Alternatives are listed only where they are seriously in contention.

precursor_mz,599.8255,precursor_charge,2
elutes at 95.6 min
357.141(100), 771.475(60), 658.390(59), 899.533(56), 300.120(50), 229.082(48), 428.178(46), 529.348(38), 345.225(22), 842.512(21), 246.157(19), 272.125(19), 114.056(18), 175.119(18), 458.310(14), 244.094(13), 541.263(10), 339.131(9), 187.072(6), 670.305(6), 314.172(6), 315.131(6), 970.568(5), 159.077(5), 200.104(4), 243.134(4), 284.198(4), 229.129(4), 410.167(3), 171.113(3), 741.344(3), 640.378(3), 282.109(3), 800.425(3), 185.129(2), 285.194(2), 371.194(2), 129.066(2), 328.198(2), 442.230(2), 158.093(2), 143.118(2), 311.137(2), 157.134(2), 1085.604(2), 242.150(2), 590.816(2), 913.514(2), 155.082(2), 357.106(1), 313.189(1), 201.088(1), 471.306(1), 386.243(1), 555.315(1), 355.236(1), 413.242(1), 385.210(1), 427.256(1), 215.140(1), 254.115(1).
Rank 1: (+42.01)-ADAGALEALVAR
Est. probability: 0.99
Could also be: none in contention
Theoretical neutral mass: 1197.6354 Da
Error: +0.9 ppm
Bond coverage: 11 of 11
Source protein: C-CAP/cofactor C-like domain-containing protein (AXG93_613s1030, A0A176VNS2)
Taxon: Marchantia polymorpha
Residues the ladder does not order: none
Ion assignments: 114.056 (b1), 129.066 (int AG), 157.134 (int AL-CO), 158.093 (y1-NH3), 159.077 (int DA-CO), 175.119 (y1), 185.129 (int AL), 187.072 (int DA), 200.104 (int AGA), 201.088 (a2), 215.140 (int LE-CO), 229.082 (b2), 229.129 (y2-NH3), 242.150 (int GAL), 243.134 (int LE), 244.094 (int DAG), 246.157 (y2), 272.125 (a3), 282.109 (b3-H2O), 300.120 (b3), 313.189 (int AGAL), 314.172 (int ALE), 315.131 (int DAGA), 328.198 (y3-NH3), 339.131 (b4-H2O), 345.225 (y3), 355.236 (int ALVA), 357.141 (b4), 371.194 (int GALE), 385.210 (int ALEA), 386.243 (y7 2+), 410.167 (b5-H2O), 413.242 (y8-NH3 2+), 427.256 (int LEAL), 428.178 (b5), 458.310 (y4), 529.348 (y5), 541.263 (b6), 590.816 (precursor-H2O 2+), 640.378 (y6-H2O), 658.390 (y6), 670.305 (b7), 741.344 (b8), 771.475 (y7), 842.512 (y8), 899.533 (y9), 970.568 (y10), 1085.604 (y11)
Probably co-isolated: AVLIEEAPAKR (2+, m/z 598.85): 171.113 (b2), 284.198 (b3), 471.306 (y4), 800.425 (y7), 913.514 (y8)

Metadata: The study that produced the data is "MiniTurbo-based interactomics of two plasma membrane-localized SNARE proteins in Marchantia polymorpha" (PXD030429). Species: Marchantia polymorpha. The digest was prepared with trypsin. The instrument was Q Exactive, and the fragmentation method was HCD.